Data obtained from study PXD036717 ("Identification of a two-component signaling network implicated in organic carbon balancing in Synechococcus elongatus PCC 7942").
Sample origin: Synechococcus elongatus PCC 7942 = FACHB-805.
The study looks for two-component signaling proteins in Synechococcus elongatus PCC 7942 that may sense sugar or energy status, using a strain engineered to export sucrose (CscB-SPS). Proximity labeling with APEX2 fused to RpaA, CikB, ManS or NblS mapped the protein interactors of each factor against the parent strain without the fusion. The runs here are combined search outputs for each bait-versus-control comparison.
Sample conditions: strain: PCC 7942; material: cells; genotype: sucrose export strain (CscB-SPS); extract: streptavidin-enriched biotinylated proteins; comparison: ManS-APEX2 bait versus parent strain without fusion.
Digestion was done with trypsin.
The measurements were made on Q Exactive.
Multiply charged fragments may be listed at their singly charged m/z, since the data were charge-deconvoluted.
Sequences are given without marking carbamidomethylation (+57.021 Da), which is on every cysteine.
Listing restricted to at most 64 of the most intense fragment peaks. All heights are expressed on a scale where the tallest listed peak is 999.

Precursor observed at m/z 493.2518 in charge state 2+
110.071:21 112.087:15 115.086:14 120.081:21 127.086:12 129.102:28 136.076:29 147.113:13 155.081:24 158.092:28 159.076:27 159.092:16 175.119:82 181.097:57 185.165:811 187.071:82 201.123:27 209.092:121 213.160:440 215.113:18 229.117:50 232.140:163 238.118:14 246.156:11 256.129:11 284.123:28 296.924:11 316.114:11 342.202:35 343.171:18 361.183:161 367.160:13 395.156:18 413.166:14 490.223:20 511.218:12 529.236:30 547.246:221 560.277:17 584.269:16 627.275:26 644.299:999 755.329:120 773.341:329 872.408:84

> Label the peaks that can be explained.
* 112.087 = imm(R-NH3)
* 127.086 = internal PG-CO
* 155.081 = internal PG
* 158.092 = y1-NH3
* 159.076 = internal GE-CO
* 175.119 = y1
* 185.165 = a2
* 187.071 = internal GE
* 201.123 = internal VE-CO
* 213.160 = b2
* 215.113 = y2-NH3
* 229.117 = internal VE
* 232.140 = y2
* 284.123 = internal EPG
* 316.114 = internal GEE
* 342.202 = b3
* 343.171 = y3-H2O
* 361.183 = y3
* 413.166 = internal EPGE
* 490.223 = y4
* 529.236 = y5-H2O
* 547.246 = y5
* 627.275 = y6-NH3
* 644.299 = y6
* 755.329 = y7-H2O
* 773.341 = y7
* 872.408 = y8

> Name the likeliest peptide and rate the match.
IVEPGEEGR, probability 99%

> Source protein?
Probable transcriptional regulator ycf27 (Synpcc7942_1453, Q31N86), residues 236 to 244; number of other genes with the same peptide: 1.

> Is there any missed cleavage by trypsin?
Zero missed sites.